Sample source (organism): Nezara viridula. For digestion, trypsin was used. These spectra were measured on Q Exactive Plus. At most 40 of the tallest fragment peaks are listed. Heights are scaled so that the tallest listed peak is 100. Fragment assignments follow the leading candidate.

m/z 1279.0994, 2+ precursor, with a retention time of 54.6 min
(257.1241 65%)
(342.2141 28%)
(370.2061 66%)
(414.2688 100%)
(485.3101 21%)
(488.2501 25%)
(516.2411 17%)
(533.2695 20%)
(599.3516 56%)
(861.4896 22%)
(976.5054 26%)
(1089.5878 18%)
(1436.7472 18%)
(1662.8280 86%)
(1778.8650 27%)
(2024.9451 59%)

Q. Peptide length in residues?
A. Peptide length = 23 residues.

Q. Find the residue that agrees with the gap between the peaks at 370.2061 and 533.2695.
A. Observed difference: 163.0634. Matching residue: tyrosine (Y). Residue mass: 163.0633.

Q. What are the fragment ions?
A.
414.2688  y4+
485.3101  y5+
599.3516  y6+
861.4896  y8+
976.5054  y9+
1089.5878  y10+
1436.7472  y13+
1662.8280  y15+
2024.9451  y18+
257.1241  b3+
370.2061  b4+
533.2695  b5+
516.2411  b5-NH3+
342.2141  a4+

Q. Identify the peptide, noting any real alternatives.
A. AANLYSC[+57.0215]DPEAEFLDYVNAPIGK [0.99]